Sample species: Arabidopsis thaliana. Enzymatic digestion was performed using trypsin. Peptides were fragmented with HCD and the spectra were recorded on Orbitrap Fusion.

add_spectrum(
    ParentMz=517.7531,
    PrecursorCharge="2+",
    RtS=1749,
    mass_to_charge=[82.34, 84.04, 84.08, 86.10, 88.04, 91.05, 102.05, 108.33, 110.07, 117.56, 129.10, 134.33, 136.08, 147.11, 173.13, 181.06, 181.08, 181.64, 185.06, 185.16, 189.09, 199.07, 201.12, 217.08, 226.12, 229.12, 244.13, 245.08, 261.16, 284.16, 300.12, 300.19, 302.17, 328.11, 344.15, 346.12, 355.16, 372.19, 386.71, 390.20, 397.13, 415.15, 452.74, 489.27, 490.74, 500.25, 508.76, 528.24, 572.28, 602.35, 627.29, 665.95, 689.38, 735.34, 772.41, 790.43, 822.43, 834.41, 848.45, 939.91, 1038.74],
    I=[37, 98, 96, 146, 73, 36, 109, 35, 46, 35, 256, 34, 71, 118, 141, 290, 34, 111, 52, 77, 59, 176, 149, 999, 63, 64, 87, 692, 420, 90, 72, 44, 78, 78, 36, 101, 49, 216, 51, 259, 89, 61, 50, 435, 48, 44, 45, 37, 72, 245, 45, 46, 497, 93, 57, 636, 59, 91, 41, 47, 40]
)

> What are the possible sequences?
DETSLVENK
Match probability: 99%

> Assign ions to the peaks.
immonium E-H2O	84.04
immonium K-NH3	84.08
immonium L/I	86.10
a(1)	88.04
immonium E	102.05
y(1)-H2O	129.10
y(1)	147.11
SL-CO internal	173.13
TS internal	189.09
SL internal	201.12
a(2)	217.08
VE internal	229.12
y(2)-NH3	244.13
b(2)	245.08
y(2)	261.16
TSL-H2O internal	284.16
SLV internal	300.19
TSL internal	302.17
b(3)-H2O	328.11
b(3)	346.12
y(3)-H2O	372.19
y(7)-H2O²⁺	386.71
y(3)	390.20
b(4)-H2O	415.15
y(4)	489.27
y(5)	602.35
y(6)	689.38
y(7)	790.43

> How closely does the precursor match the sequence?
Against the calculated m/z of 517.7537, the error is -1.1 ppm.

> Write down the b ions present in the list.
b2 and b3.

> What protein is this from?
Ubiquitin receptor RAD23b (RAD23B, Q84L33), residues 55 to 63 (other genes whose proteins hold it: 1).

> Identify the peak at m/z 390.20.
m/z: 390.20 | Ion: y(3) | Description: the last 3 residues (ENK), charge 1+